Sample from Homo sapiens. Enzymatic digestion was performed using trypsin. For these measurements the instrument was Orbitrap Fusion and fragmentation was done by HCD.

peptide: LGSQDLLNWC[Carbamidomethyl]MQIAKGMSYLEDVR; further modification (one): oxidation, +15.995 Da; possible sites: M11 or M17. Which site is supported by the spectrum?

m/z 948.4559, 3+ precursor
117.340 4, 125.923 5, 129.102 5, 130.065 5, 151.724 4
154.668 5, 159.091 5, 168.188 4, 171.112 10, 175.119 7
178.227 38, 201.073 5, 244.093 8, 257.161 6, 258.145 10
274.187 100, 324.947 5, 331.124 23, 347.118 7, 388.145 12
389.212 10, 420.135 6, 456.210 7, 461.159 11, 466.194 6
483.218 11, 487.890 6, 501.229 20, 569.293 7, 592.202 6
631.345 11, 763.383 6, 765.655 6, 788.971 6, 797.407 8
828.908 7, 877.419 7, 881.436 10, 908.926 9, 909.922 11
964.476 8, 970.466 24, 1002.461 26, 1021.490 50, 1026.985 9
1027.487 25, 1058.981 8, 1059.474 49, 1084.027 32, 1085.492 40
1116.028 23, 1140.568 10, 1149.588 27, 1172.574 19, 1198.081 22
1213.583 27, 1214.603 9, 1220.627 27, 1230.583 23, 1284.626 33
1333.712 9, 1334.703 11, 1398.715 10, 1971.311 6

Result: site M17, LGSQDLLNWC[Carbamidomethyl]MQIAKGM[Oxidation]SYLEDVR. Agreement with y13(2+) at 763.383, y9 at 1085.492 and y10 at 1213.583 is found for M17 but not for M11.

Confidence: firm
Fragment matches:
- 175.12: y1
- 274.19: y2
- 389.21: y3
- 631.35: y5
- 881.44: y7
- 1085.49: y9
- 1213.58: y10
- 1284.63: y11
- 763.38: y13(2+)
- 828.91: y14(2+)
- 908.93: y15(2+)
- 1058.98: y17(2+)
- 171.11: b2
- 258.15: b3
- 501.23: b5
- 257.16: y2-NH3
- 964.48: y8-CH4SO
- 1021.49: y9-CH4SO
- 1149.59: y10-CH4SO
- 1220.63: y11-CH4SO
- 1333.71: y12-CH4SO
- 1026.99: y17-CH4SO(2+)
- 483.22: b5-H2O
- 331.12: internal SQD
- 388.15: internal GSQD
- 420.14: internal C[Carbamidomethyl]MQ
- 461.16: internal NWC[Carbamidomethyl]
- 592.20: internal NWC[Carbamidomethyl]M
- 159.09: immonium W